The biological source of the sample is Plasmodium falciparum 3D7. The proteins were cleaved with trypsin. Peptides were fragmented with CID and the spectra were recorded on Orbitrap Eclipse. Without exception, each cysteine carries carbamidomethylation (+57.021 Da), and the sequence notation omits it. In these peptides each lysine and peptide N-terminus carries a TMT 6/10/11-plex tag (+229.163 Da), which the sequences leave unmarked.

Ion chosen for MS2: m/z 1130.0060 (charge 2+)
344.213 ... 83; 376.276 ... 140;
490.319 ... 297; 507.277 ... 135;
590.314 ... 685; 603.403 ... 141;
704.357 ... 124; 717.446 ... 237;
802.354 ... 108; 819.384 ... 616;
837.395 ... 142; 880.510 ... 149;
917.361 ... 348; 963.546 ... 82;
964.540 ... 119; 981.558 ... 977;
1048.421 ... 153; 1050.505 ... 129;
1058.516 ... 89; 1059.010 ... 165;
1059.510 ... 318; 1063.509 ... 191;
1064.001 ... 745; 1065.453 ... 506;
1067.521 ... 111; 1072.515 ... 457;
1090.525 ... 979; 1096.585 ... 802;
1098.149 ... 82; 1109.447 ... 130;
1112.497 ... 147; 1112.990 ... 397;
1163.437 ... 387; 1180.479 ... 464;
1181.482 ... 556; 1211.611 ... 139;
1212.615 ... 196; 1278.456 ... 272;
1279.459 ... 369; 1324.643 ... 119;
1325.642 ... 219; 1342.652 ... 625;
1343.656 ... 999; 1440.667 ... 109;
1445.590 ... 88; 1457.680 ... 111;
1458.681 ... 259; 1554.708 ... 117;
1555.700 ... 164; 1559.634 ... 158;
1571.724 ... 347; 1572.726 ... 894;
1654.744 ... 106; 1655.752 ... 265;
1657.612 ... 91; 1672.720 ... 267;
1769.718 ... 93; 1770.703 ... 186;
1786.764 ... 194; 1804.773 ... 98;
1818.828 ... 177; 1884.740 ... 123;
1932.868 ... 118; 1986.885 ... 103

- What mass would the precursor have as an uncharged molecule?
  A neutral mass of 2257.997 Da follows from (m/z − 1.00728) × 2.

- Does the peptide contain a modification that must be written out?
  Yes, as follows: phosphorylation on T3.

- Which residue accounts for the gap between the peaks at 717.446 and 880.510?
  Taking the difference yields 163.064, in agreement with tyrosine (Y), residue mass 163.063.

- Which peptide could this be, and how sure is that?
  NYT[Phospho]NDMDDTYNINK (confidence 0.99)

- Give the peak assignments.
  1343.656 y9 13C
981.558 y6
1096.585 y7
590.314 b3-H3PO4
1342.652 y9
819.384 b5-H3PO4
1181.482 b8-H3PO4 13C
1065.453 b7-H3PO4
1180.479 b8-H3PO4
1163.437 b7
1279.459 b8 13C
917.361 b5
1571.724 y11
490.319 y2
1278.456 b8
717.446 y4
1212.615 y8 13C
1555.700 y11-NH3 13C
880.510 y5
603.403 y3
376.276 y1
1211.611 y8
507.277 b2
704.357 b4-H3PO4
964.540 y6-NH3
1324.643 y9-H2O
1554.708 y11-NH3
1457.680 y10
344.213 b1
963.546 y6-H2O

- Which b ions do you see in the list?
  b1, b2, b5, b7 and b8.